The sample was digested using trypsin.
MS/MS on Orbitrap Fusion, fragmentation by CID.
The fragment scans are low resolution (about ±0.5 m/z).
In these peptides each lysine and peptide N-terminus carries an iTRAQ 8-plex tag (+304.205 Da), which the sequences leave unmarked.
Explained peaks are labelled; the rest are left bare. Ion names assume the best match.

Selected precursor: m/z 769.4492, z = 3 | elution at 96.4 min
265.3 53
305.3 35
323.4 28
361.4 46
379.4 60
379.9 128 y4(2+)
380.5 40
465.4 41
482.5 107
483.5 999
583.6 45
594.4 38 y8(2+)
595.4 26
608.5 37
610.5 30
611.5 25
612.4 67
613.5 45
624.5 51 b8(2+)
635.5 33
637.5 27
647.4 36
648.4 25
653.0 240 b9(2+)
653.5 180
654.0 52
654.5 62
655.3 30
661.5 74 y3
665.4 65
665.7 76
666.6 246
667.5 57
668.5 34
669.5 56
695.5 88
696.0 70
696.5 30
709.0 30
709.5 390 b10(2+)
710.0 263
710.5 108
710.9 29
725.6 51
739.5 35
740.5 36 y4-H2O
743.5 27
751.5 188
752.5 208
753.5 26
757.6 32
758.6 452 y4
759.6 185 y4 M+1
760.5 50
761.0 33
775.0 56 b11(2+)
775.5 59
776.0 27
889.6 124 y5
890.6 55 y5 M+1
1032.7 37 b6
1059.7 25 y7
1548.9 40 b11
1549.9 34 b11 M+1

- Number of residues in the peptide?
  Number of residues: 15.

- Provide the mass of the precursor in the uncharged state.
  By the relation M = (m/z − 1.00728) × 3, M is 2305.326 Da.

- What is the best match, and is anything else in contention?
  TREELVSQGIMPPLK
Estimated confidence: 0.99

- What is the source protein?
  Myocardin-related transcription factor A (Mrtfa, Q8K4J6), residues 26 to 40.

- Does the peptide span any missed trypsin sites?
  missed=1; after R2.

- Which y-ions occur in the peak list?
  y3, y4, y5, y7 and y8.